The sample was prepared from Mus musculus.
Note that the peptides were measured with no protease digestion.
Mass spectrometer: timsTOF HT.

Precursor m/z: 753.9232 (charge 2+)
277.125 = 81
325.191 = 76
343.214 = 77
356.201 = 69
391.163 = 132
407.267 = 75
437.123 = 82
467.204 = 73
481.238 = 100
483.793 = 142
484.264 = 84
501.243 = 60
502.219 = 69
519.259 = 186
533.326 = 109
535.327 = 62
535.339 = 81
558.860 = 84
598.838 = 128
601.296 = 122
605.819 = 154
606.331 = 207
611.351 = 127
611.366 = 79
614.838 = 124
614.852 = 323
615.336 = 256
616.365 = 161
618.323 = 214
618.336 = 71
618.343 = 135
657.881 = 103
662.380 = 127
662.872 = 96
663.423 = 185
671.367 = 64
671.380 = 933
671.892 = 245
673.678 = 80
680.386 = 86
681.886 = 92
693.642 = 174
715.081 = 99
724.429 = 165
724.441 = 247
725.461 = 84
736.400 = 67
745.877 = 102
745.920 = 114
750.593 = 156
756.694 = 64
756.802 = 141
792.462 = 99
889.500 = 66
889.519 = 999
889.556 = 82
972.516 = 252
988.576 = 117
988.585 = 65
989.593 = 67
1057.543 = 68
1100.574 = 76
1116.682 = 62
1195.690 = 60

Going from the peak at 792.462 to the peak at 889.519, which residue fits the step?
Observed 97.057, residue mass 97.053, matched to proline (P).

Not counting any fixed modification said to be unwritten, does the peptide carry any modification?
No reportable modification.

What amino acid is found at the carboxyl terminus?
The residue is phenylalanine (F).

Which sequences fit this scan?
FENKVPEKQKLF [99%]

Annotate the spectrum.
b3 391.163
y3 407.267
b4-H2O 501.243
b4 519.259
y4 535.327
b5-NH3 601.296
b10-NH3^2 606.331
int. PEKQK 611.351
b10^2 614.838
b5 618.323
b11-H2O^2 662.380
b11-NH3^2 662.872
y5 663.423
b11^2 671.380
y11^2 680.386
int. PEKQKL 724.441
y6 792.462
y7 889.519
b8 972.516
y8 988.585
y8 13C 989.593
b9 1100.574
y9 1116.682

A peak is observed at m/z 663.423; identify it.
m/z 663.423 represents y5, namely the last 5 residues (KQKLF), charge 1+.

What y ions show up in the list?
y3, y4, y5, y6, y7, y8, y9 and y11.

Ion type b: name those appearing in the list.
b3, b4, b5, b8, b9, b10 and b11.

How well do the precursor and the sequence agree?
The expected m/z is 753.9194, making the error +5.1 ppm.